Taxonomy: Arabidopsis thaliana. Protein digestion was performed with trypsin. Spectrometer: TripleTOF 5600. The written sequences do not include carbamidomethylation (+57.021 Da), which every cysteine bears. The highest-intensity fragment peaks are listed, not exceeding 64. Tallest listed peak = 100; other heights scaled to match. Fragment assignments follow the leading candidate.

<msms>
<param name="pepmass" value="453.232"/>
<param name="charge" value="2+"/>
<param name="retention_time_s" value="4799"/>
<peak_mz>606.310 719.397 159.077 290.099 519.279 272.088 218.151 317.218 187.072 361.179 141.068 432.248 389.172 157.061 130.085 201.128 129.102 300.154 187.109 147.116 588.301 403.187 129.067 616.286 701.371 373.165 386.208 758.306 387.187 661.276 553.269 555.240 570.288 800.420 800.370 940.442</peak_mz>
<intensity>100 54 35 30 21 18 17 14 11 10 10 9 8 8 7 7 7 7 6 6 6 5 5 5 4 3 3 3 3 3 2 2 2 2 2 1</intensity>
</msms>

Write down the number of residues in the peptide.
It contains 9 residues.

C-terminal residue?
Lysine (K).

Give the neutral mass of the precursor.
Multiplying (m/z − 1.00728) by 2 gives a neutral mass of 904.449 Da.

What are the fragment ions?
m/z 129.102: y1-H2O
m/z 130.085: y1-NH3
m/z 159.077: a2
m/z 187.072: b2
m/z 218.151: y2
m/z 272.088: internal-SSD-H2O
m/z 290.099: internal-SSD
m/z 300.154: b3
m/z 317.218: y3
m/z 387.187: b4
m/z 432.248: y4
m/z 519.279: y5
m/z 588.301: y6-H2O
m/z 606.310: y6
m/z 719.397: y7

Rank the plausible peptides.
DALSSDVAK
Match confidence: confident, 99%